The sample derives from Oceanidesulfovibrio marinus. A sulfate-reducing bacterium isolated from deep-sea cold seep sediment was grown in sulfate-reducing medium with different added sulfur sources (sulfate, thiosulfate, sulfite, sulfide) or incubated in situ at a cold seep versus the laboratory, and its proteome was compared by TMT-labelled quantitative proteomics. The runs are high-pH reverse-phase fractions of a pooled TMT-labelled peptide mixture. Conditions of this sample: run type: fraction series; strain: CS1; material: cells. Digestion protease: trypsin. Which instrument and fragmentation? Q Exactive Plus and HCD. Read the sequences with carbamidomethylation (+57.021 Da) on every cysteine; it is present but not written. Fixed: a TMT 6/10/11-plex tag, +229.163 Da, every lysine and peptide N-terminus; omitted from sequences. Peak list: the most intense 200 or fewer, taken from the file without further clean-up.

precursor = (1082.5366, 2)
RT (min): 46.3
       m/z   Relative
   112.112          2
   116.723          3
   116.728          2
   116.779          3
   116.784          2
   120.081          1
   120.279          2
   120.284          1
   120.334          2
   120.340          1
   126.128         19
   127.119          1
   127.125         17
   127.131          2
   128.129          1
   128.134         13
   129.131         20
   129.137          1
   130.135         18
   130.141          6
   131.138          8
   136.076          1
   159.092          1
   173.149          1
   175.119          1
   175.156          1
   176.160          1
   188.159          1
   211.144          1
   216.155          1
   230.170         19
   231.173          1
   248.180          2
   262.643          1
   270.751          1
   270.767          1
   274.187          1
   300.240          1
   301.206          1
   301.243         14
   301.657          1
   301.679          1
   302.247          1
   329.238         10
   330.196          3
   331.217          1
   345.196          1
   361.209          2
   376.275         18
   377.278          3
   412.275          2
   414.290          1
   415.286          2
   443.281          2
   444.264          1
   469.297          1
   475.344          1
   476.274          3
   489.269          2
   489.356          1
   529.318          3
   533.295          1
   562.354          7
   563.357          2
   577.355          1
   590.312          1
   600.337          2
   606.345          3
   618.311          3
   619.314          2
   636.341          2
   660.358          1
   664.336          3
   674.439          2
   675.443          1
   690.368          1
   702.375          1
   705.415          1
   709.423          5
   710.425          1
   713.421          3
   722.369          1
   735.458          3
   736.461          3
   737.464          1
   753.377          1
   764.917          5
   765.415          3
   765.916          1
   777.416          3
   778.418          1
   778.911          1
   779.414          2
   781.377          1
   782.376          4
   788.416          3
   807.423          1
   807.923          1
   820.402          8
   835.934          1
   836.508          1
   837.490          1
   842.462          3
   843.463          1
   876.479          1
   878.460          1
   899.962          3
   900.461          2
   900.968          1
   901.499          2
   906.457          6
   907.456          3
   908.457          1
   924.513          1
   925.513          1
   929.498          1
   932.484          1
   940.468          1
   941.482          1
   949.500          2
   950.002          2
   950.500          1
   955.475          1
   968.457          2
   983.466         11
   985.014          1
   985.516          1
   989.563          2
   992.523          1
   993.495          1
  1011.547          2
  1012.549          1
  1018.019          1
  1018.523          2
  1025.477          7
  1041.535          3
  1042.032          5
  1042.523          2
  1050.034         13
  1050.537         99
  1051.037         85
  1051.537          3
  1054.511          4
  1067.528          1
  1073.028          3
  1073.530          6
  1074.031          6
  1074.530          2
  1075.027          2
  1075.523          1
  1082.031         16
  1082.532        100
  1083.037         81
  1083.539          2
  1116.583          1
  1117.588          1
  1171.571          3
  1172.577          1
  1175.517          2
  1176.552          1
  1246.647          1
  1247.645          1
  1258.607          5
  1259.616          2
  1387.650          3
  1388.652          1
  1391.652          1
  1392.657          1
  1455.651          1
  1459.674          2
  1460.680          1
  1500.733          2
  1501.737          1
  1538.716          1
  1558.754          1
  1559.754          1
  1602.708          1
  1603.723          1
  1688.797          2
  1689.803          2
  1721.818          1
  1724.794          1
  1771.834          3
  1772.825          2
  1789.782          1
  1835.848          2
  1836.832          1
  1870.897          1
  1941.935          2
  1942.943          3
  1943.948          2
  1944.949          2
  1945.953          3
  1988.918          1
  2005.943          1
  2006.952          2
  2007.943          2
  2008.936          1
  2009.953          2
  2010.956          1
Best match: VM(+15.99)GMLESCSSQFWK - 98%
Modifications: oxidation on M2
Error: +0.8 ppm
Intensity explained: 73%
Bond coverage: 12 of 13
Fragment ions: y1 = 376.275 | y2 = 562.354 | y3 = 709.423 | y5 = 924.513 | y6 = 1011.547 | y7 = 1171.571 | y8 = 1258.607 | y9 = 1387.650 | y10 = 1500.733 | y12 = 1688.797 | b1 = 329.238 | b2 = 476.274 | b3 = 533.295 | b4 = 664.336 | b5 = 777.416 | b6 = 906.457 | b7 = 993.495 | b11 = 1455.651 | b12 = 1602.708 | y13-CH4SO = 1771.834 | b2-CH4SO = 412.275 | b3-CH4SO = 469.297 | b4-CH4SO = 600.337 | b5-CH4SO = 713.421 | b6-CH4SO = 842.462 | b7-CH4SO = 929.498 | b9-CH4SO = 1176.552 | b11-CH4SO = 1391.652 | b12-CH4SO = 1538.716 | b13-CH4SO = 1724.794 | a1 = 301.243 | a4 = 636.341 | precursor-CH4SO^2 = 1050.537 | precursor-H2O^2 = 1073.530 | precursor^2 = 1082.532 | Imm-F = 120.081 | Imm-W = 159.092 | tag ion = 230.170 | reporter = 126.128 | reporter = 127.119 | reporter = 127.125 | reporter = 127.131 | reporter = 128.129 | reporter = 128.134 | reporter = 129.131 | reporter = 129.137 | reporter = 130.135 | reporter = 130.141 | reporter = 131.138 | tag ion iso1 = 231.173 | a1 iso1 = 302.247 | y1 iso1 = 377.278 | y2 iso1 = 563.357 | y3 iso1 = 710.425 | b5 iso1 = 778.418 | b6-CH4SO iso1 = 843.463 | b6 iso1 = 907.456 | b6 iso2 = 908.457 | y5 iso1 = 925.513 | y6 iso1 = 1012.549 | precursor-CH4SO^2 iso1 = 1051.037 | precursor-CH4SO^2 iso2 = 1051.537 | precursor-H2O^2 iso1 = 1074.031 | precursor-H2O^2 iso2 = 1074.530 | precursor-H2O^2 iso3 = 1075.027 | precursor^2 iso1 = 1083.037 | precursor^2 iso2 = 1083.539 | y7 iso1 = 1172.577 | y8 iso1 = 1259.616 | y9 iso1 = 1388.652 | b11-CH4SO iso1 = 1392.657 | y10 iso1 = 1501.737 | b12 iso1 = 1603.723 | y12 iso1 = 1689.803 | y13-CH4SO iso1 = 1772.825